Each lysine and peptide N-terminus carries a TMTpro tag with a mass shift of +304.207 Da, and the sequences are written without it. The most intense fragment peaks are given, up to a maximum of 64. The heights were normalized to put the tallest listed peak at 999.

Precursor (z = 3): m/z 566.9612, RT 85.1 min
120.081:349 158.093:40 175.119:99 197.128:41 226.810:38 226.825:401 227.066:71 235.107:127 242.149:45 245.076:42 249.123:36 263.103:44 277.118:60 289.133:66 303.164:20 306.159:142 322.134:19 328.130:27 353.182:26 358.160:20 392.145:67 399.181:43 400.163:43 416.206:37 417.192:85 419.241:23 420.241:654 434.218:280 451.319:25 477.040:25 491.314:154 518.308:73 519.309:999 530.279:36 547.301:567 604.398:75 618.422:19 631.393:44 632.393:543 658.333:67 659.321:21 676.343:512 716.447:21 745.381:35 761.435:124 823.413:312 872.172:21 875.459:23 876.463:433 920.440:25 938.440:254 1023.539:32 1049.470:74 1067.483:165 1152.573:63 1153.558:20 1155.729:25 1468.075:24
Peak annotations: 175.119: y1 +R; 306.159: y2 +M; 434.218: y3 +Q; 547.301: y4 +I; 676.343: y5 +E; 823.413: y6 +F; 938.440: y7 +D; 1067.483: y8 +E; 420.241: b1 +D; 519.309: b2 +V; 632.393: b3 +L; 761.435: b4 +E; 876.463: b5 +D; 1023.539: b6 +F; 1152.573: b7 +E; 158.093: y1-NH3; 289.133: y2-NH3; 416.206: y3-H2O; 417.192: y3-NH3; 530.279: y4-NH3; 658.333: y5-H2O; 659.321: y5-NH3; 1049.470: y8-H2O; 491.314: a2; 604.398: a3; 227.066: int ED-H2O; 235.107: int DF-CO; 242.149: int IQ; 245.076: int ED; 249.123: int FE-CO; 263.103: int DF; 277.118: int FE; 358.160: int LED; 392.145: int EDF; 120.081: imm F
Leading candidate: DVLEDFEIQMR (0.99)
Molecular formula: C68[13C]7H120N16[15N]2O24S
Error: -0.1 ppm
Protein: Tail-specific protease (prc, Q6MP94)
Location: 223-233
Organism: Bdellovibrio bacteriovorus
Order not shown by the fragments: none

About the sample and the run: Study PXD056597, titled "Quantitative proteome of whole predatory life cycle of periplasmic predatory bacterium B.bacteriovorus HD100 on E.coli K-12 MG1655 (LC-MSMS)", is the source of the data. The sample analysed here came from Bdellovibrio bacteriovorus HD100. Sample details: strain: HD100 and K-12 MG1655; material: cell pellet; genotype: wild type; medium: Ca/HEPES buffer. The sample was digested using trypsin. Acquisition instrument: Orbitrap Fusion Lumos.